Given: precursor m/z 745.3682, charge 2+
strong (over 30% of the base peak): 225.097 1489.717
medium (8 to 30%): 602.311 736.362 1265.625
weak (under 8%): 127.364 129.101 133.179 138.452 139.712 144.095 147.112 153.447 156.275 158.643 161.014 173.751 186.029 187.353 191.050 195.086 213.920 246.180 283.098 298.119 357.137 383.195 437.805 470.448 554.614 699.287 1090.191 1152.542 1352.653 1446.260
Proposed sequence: HSIGTTGSFPGSDVK [90%]
Precursor mass error: +0.7 ppm | Intensity explained: 68% | Bond coverage: 6 of 14 | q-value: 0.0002 | Neutral mass: 1488.722 Da
Fragment ions:
* 147.112 = y(1)
* 246.180 = y(2)
* 602.311 = y(6)
* 1152.542 = y(12)
* 1265.625 = y(13)
* 1352.653 = y(14)
* 225.097 = b(2)
* 129.101 = y(1)-18
* 736.362 = prec-18^2+
* 1489.717 = prec
* 357.137 = int PGSD

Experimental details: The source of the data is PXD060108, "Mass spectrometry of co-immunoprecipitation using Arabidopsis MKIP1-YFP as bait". Sample source (organism): Arabidopsis thaliana. Co-immunoprecipitation with anti-YFP beads coupled to shotgun proteomics was used to identify proteins bound to the plastid protein MKIP1 in Arabidopsis lines expressing MKIP1-YFP, with untransformed wild-type (Col-0) plants as controls. Three independent experiments with multiple replicate plants were analysed separately. Conditions of this sample: strain: Col-0; extract: anti-YFP co-immunoprecipitate. The digesting enzyme was trypsin. Recorded on Q Exactive. Processing: isotope clusters collapsed and converted to charge 1; other peaks left as measured.